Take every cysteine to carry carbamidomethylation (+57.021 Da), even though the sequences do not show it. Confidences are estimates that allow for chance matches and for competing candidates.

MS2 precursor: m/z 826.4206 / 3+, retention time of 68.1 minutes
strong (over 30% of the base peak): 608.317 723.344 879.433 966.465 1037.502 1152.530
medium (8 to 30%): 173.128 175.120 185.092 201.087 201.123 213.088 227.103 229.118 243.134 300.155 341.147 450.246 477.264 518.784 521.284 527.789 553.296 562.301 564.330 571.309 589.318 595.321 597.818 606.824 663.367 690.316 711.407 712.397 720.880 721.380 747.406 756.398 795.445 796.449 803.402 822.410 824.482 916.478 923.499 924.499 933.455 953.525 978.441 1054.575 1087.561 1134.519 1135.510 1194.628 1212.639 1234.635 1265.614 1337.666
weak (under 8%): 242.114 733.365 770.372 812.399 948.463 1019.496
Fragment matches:
m/z 966.465: y9
m/z 879.433: y8
m/z 1152.530: y11
m/z 723.344: y6
m/z 1037.502: y10
m/z 608.317: y5
m/z 597.818: b11-H2O(2+)
m/z 721.380: b13(2+)+i
m/z 562.301: b10-H2O(2+)
m/z 822.410: y7
m/z 175.120: y1
m/z 1265.614: y12
m/z 720.880: b13(2+)
m/z 824.482: b7
m/z 606.824: b11(2+)
m/z 953.525: b8
m/z 1212.639: b11
m/z 756.398: b14(2+)
m/z 521.284: y4
m/z 450.246: y3
m/z 300.155: int. ALD
m/z 243.134: int. LE
m/z 201.123: int. LD-CO
m/z 564.330: b5
m/z 663.367: b12(2+)
m/z 477.264: b8(2+)
m/z 229.118: int. LD
m/z 1054.575: b9
m/z 1135.510: y11-NH3
m/z 518.784: b9-H2O(2+)
m/z 1194.628: b11-H2O
m/z 527.789: b9(2+)
m/z 1134.519: y11-H2O
m/z 571.309: b10(2+)
m/z 948.463: y9-H2O
m/z 1019.496: y10-H2O
Putative IDs:
- KHNLAFLETSALDASGVDSAFQR [near certain]
Elemental formula: C108H169N31O36; Calculated mass: 2476.2347 Da; Mass error: +2.1 ppm; Intensity explained: 75%; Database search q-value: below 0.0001; From protein: Rab11A, RAB family GTPase (Rab11A, D8LQC1); Residues: 145-167; Protein's organism: Ectocarpus siliculosus; Neutral mass: 2476.240 Da

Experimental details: organism=Ectocarpus siliculosus. Recorded for this sample: strain: Ec32; material: histones from isolated nuclei; extract: acid-extracted histones, SDS-PAGE gel band, protease digest. Protease used: trypsin. Data were collected with HCD fragmentation on Q Exactive HF-X.